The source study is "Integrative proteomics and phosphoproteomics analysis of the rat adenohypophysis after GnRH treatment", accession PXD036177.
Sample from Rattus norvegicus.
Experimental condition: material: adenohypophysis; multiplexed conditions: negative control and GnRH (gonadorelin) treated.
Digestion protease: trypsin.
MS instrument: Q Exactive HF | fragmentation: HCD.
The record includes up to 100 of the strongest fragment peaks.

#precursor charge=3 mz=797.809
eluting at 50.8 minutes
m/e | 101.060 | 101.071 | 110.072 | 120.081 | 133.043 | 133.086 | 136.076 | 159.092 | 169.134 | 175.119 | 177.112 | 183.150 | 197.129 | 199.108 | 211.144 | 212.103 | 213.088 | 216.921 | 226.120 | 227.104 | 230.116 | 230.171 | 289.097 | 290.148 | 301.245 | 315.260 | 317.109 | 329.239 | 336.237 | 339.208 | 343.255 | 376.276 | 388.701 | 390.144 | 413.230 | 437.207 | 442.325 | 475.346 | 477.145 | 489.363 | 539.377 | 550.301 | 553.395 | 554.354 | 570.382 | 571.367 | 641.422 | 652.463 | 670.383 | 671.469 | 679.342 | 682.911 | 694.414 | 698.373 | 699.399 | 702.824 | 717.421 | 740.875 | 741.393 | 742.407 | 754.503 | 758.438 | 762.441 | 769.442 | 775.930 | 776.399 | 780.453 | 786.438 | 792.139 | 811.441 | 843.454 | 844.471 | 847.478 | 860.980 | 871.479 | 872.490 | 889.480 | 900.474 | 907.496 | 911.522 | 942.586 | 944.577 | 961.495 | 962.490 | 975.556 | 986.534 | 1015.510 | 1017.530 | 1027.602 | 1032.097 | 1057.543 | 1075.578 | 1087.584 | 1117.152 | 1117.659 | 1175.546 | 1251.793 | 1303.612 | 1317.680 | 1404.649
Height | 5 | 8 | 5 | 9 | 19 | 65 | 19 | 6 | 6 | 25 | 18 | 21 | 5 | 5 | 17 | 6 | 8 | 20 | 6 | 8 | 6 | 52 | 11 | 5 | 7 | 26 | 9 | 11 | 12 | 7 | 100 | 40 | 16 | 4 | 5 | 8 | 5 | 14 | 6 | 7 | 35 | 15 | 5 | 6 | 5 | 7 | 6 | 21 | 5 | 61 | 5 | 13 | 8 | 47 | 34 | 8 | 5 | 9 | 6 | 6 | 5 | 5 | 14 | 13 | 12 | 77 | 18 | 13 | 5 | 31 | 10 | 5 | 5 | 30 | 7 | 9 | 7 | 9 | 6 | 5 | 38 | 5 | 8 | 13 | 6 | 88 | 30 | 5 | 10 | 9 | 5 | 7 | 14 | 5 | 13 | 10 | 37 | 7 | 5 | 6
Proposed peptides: no peptide assigned
Neutral mass: 2390.405 Da